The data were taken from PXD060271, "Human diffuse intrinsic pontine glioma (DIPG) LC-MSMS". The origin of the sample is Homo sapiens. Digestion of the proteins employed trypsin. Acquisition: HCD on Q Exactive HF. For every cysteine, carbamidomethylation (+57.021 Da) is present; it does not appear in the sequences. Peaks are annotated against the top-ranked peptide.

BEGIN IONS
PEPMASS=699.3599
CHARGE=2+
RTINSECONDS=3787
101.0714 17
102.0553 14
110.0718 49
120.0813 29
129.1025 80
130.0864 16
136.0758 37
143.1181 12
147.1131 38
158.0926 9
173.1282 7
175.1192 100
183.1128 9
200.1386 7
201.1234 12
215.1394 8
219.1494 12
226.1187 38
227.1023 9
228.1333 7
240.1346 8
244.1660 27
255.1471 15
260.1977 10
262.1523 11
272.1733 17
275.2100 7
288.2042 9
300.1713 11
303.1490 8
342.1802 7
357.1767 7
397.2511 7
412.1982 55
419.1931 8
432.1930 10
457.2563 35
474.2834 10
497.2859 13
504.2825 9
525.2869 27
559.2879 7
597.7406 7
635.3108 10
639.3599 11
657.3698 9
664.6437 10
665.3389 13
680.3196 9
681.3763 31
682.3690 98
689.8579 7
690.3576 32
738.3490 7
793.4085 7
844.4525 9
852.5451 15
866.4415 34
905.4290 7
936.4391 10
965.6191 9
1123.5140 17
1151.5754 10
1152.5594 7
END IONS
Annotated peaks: 147.1131 (y1), 275.2100 (y2), 866.4415 (y7), 1151.5754 (y10), 419.1931 (b4), 1123.5140 (b10), 129.1025 (y1-H2O), 130.0864 (y1-NH3), 219.1494 (a2), 690.3576 (prec-H2O++), 120.0813 (immonium F), 136.0758 (immonium Y)
First choice: VFDGIPPPYDKK + a sodium ion in place of a proton (+21.982 Da) (site open) [40%]; or none of these [60%]
Neutral mass: 1396.705 Da